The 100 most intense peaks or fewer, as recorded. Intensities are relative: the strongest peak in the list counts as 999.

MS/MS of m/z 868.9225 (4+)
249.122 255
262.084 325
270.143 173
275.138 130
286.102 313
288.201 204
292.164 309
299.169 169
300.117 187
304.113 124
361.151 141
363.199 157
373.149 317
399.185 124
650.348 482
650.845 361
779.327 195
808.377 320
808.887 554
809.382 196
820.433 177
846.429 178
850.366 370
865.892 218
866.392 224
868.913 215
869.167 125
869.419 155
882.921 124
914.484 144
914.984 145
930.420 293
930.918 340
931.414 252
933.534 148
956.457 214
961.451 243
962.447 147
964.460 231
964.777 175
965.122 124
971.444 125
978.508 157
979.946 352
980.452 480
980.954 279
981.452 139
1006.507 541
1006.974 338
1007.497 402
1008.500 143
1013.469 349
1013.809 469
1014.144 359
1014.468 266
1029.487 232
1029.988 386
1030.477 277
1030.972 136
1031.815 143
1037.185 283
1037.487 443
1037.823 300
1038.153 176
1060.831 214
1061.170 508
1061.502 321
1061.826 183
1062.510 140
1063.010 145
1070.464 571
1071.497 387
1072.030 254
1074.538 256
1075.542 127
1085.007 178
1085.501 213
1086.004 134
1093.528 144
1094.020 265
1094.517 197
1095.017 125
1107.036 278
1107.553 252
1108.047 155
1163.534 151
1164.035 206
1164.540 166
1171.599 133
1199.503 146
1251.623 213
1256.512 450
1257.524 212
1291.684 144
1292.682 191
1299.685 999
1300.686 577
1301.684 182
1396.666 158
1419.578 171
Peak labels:
- 846.429: y7
- 961.451: y8 +D
- 1074.538: y9 +L
- 1299.685: y11 +PK
- 650.348: y11²⁺
- 914.484: y16²⁺
- 978.508: y17²⁺ +K
- 964.460: y25³⁺
- 1013.469: y26³⁺ +F
- 1060.831: y28³⁺ +AA
- 292.164: b2 +YK
- 363.199: b3 +A
- 971.444: b8
- 275.138: b2-NH3
- 650.845: y11²⁺+i
- 914.984: y16²⁺+i
- 962.447: y8+i
- 1013.809: y26³⁺+i
- 1014.144: y26³⁺+2i
- 1061.170: y28³⁺+i
- 1061.502: y28³⁺+2i
- 1075.542: y9+i
- 1300.686: y11+i
- 1301.684: y11+2i
Proposed peptides:
  YKAAFTEC[+57.0215]C[+57.0215]QAADKAAC[+57.0215]LLPKLDELRDEGK as its M+1 isotope (moderate)
  YKAAFTEC[+57.0215]C[+57.0215]Q[+0.9840]AADKAAC[+57.0215]LLPKLDELRDEGK (very weak)

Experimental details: Sample from Homo sapiens. Sample details: material: urine; method: MStern blot, Q Exactive, 75 min gradient, DDA. Cleavage enzyme: trypsin. How were the ions fragmented? By HCD.